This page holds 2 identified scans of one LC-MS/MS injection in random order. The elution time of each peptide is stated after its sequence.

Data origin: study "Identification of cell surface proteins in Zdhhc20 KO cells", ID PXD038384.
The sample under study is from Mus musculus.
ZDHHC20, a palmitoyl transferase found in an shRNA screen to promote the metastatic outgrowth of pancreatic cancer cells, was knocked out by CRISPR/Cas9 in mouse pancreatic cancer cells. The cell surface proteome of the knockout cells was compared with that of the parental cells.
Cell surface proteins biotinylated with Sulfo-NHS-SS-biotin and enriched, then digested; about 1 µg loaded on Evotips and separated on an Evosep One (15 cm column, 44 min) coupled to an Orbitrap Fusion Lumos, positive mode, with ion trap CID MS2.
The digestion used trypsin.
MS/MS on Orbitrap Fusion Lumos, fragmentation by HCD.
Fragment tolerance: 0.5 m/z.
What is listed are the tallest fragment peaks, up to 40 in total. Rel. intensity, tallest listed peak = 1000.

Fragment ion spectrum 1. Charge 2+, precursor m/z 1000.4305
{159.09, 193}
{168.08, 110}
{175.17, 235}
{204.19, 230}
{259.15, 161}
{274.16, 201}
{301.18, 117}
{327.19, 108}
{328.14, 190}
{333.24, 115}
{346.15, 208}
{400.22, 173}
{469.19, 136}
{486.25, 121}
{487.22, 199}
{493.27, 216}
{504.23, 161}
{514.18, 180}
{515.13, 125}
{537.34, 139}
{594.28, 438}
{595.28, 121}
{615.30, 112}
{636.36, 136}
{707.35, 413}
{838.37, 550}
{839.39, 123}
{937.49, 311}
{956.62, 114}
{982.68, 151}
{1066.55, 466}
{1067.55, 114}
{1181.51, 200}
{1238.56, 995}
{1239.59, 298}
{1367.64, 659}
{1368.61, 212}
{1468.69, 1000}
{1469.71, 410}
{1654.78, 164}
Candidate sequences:
- SGNSWTEGDEVMLTCSARG: 0.99
Peak annotations: y5 (493.27) | y6 (594.28) | y7 (707.35) | y8 (838.37) | y9 (937.49) | y9²⁺ (469.19) | y10 (1066.55) | y11 (1181.51) | y12 (1238.56) | y13 (1367.64) | y14 (1468.69) | y15 (1654.78) | b3 (259.15) | b4 (346.15) | b4-H2O (328.14) | b5-H2O (514.18) | b6-H2O (615.30) | a5 (504.23) | Imm-W (159.09) | y6 M+1 (595.28) | y8 M+1 (839.39) | y10 M+1 (1067.55) | y12 M+1 (1239.59) | y13 M+1 (1368.61) | y14 M+1 (1469.71)
Elution time: 29.1 minutes

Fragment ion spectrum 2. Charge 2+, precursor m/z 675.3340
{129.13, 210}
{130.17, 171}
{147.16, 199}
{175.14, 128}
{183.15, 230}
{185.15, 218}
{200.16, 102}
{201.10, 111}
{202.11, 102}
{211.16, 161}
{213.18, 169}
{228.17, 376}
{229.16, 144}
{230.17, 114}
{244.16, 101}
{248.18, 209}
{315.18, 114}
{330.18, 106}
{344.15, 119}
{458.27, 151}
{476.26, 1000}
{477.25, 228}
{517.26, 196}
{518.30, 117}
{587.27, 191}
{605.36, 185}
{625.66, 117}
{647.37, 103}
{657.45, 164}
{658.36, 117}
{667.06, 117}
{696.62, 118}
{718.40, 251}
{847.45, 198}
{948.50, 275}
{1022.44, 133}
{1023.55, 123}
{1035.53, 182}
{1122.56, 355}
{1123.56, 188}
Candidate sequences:
- LNSSTELEPMTK: 0.99
Peak annotations: y1 (147.16) | y2 (248.18) | y4 (476.26) | y5 (605.36) | y6 (718.40) | y7 (847.45) | y8 (948.50) | y9 (1035.53) | y10 (1122.56) | b2 (228.17) | b3 (315.18) | y1-H2O (129.13) | y4-H2O (458.27) | y5-H2O (587.27) | b2-NH3 (211.16) | a2 (200.16) | y4 M+1 (477.25) | y10 M+1 (1123.56)
Elution time: 19.0 minutes